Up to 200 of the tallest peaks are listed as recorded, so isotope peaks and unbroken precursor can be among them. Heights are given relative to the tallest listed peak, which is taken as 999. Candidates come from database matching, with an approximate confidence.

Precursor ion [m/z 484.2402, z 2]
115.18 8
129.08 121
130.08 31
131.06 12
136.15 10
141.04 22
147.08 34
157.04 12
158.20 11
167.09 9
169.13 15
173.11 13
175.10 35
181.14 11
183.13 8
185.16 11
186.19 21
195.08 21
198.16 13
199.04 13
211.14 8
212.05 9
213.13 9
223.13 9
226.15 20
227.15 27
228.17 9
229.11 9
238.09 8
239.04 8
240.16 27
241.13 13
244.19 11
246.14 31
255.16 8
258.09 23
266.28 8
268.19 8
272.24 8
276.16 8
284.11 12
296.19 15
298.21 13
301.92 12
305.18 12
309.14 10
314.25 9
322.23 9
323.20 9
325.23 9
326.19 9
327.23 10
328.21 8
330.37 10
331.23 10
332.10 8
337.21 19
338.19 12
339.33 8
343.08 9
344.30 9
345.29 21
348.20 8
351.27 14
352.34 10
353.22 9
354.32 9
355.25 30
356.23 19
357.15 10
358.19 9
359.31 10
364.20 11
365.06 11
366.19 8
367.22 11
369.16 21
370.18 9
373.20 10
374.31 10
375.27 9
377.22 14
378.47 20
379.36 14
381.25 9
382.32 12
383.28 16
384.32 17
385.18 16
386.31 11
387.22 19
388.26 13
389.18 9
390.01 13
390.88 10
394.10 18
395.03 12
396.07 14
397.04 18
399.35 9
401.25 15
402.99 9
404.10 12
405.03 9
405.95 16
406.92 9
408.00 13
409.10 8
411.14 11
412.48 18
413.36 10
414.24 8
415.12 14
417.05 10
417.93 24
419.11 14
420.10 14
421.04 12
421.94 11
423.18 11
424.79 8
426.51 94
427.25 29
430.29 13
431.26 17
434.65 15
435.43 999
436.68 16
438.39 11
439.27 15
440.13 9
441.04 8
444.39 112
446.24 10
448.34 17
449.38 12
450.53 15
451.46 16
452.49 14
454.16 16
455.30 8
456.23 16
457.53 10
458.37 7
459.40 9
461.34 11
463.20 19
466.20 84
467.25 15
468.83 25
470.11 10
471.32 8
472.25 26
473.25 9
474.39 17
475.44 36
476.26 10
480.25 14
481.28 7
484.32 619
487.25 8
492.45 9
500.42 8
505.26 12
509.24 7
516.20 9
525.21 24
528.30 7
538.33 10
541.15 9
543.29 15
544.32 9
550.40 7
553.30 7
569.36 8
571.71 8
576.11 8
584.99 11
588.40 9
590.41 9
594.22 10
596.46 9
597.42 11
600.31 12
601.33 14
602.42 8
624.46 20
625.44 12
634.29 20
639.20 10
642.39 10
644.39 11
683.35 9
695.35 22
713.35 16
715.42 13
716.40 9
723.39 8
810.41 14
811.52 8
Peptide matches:
- RTESSC[+57.0215]VK selected as M+1 90%
- RVAIS[+79.9663]DAR 5%
PTMs: carbamidomethylation on C6; Formula: C37H67N13O15S; Theoretical neutral mass: 965.4600 Da; Cleavages seen: 3 of 7; Order not fixed by the main ion series: R1-T2, E3-C6
Fragment ions (best match):
147.08	y_1
246.14	y_2
355.25	y_6++
258.09	b_2
240.16	b_2-H2O
369.16	b_3-H2O
129.08	a_1 or y_1-H2O

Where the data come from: Sample species: Homo sapiens. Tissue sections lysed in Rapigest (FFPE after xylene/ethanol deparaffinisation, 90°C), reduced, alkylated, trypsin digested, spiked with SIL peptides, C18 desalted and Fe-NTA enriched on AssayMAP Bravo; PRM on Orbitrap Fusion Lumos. Conditions of this sample: material: fresh frozen brain tissue; clinical group: normal brain. Mass spectrometer: Orbitrap Fusion Lumos. Fragment tolerance: 0.5 m/z.